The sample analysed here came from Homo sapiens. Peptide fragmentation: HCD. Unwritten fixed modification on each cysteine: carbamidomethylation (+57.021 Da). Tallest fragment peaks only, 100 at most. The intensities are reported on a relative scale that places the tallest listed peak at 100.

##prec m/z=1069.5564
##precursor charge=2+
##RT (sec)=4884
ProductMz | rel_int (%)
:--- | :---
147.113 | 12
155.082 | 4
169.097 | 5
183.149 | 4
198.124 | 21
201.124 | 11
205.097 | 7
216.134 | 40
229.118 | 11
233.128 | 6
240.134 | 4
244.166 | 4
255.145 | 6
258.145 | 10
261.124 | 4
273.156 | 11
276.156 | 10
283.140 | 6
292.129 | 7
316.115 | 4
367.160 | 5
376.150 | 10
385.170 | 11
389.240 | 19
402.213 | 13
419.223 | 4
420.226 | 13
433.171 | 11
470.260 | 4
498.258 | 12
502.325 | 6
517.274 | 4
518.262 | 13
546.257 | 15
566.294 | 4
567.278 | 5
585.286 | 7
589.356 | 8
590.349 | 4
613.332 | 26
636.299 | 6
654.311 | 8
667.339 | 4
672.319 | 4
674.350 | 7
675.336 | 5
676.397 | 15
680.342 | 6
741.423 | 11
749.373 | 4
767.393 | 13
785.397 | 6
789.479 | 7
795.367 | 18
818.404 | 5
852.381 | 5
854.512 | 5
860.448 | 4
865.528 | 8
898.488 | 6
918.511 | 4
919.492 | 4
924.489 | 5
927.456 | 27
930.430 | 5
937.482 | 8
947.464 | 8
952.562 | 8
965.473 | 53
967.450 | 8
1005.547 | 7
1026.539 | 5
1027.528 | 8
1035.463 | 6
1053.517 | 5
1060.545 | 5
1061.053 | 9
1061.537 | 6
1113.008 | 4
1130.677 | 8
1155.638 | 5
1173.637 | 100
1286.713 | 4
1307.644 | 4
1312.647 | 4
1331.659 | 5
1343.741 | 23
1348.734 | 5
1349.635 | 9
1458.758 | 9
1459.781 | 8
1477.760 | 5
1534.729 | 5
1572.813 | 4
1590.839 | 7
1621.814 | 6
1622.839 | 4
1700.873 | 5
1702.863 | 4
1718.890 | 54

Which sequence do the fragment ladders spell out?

The 2+ precursor at m/z 1069.5564 corresponds to a neutral mass of 2137.098 Da.

y ladder from the C-terminus, baseline water + proton = 19.018:
y1 147.113: +128.095 = K
y2 276.156: +129.043 = E
y3 389.240: +113.084 = L/I
y4 502.325: +113.085 = L/I
y5 589.356: +87.031 = S
y6 676.397: +87.041 = S
y7 789.479: +113.082 = L/I
y8 918.511: +129.032 = E
y9 1005.547: +87.036 = S
y11 1173.637: +168.090 = a gap, perhaps A + P
y12 1286.713: +113.076 = L/I
y13 1343.741: +57.028 = G
y14 1458.758: +115.017 = D
y15 1621.814: +163.056 = Y
What remains between the final y ion and the whole peptide (MH+)? 516.29 = a gap that this step does not resolve

b fragments, read from the N-terminus, starting with one proton (1.007):
b2 205.097: +204.090 = a gap, perhaps F + G
b3 292.129: +87.032 = S
b4 420.226: +128.097 = K
b5 517.274: +97.048 = P
b6 680.342: +163.068 = Y
b7 795.367: +115.025 = D
b8 852.381: +57.014 = G
b9 965.473: +113.092 = L/I
b? 1349.635: +384.162 = a gap that this step does not resolve

What the steps support is [204.090]SKPYDGL[168.090]SELSSLLEK; they leave the rest open. Mass does not tell L from I, so L stands for either.

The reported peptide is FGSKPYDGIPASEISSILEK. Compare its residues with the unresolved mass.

FG weighs 204.090, for the gap of 204.090.
PA weighs 168.090, for the gap of 168.090.
The whole peptide comes to 2137.094 Da, against 2137.098 measured.

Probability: 0.99
Interpreted peaks: 147.113 -> y1; 276.156 -> y2; 389.240 -> y3; 502.325 -> y4; 589.356 -> y5; 676.397 -> y6; 789.479 -> y7; 918.511 -> y8; 1005.547 -> y9; 1173.637 -> y11; 1286.713 -> y12; 1343.741 -> y13; 1458.758 -> y14; 1621.814 -> y15; 1718.890 -> y16; 205.097 -> b2; 292.129 -> b3; 420.226 -> b4; 517.274 -> b5; 680.342 -> b6; 795.367 -> b7; 852.381 -> b8; 965.473 -> b9; 567.278 -> b11 2+; 1349.635 -> b13; 258.145 -> y2-H2O; 1155.638 -> y11-H2O; 1700.873 -> y16-H2O; 402.213 -> b4-H2O; 947.464 -> b9-H2O; 937.482 -> a9; 1060.545 -> precursor-H2O 2+; 1061.053 -> precursor-NH3 2+; 169.097 -> internal PA; 198.124 -> internal SK-H2O; 201.124 -> internal IS; 216.134 -> internal SK; 233.128 -> internal PY-CO; 255.145 -> internal GSK-H2O; 261.124 -> internal PY; 273.156 -> internal GSK; 376.150 -> internal PYD; 385.170 -> internal PASE; 433.171 -> internal PYDG; 498.258 -> internal PASEI; 546.257 -> internal PYDGI; 585.286 -> internal PASEIS